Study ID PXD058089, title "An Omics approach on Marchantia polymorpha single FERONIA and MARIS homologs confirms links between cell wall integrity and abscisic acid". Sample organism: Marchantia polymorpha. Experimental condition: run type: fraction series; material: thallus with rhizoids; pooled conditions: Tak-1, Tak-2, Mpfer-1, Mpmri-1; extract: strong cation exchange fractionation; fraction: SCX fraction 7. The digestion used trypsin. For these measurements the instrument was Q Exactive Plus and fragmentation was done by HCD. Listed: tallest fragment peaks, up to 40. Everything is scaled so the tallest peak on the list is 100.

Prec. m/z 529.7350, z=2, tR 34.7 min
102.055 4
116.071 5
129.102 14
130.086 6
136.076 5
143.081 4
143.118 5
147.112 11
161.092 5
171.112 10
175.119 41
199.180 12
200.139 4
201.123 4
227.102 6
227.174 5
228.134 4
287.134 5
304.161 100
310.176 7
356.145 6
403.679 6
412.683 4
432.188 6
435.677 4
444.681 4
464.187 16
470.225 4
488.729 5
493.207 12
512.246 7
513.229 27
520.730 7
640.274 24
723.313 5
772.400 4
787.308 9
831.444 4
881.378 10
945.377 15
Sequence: LGTM[+15.9949]FGC[+57.0215]EK
Assignment confidence: 99%
Alternative assignments: none in contention
Mods: oxidation on M4 and carbamidomethylation on C7
Elemental formula: C44H71N11O15S2
Theoretical neutral mass: 1057.4573 Da
Bond coverage: 6 of 8
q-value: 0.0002
Fragment ions:
y5: 640.274
y8-H2O++: 464.187
y8: 945.377
y1-H2O: 129.102
y4: 493.207
y1: 147.112
y8-CH4SO: 881.378
b2: 171.112
y6: 787.308
parent-H2O++: 520.730
y1-NH3: 130.086
y6-CH4SO: 723.313
a2: 143.118
y7-CH4SO++: 412.683
y7++: 444.681
y7-H2O++: 435.677
imm. E: 102.055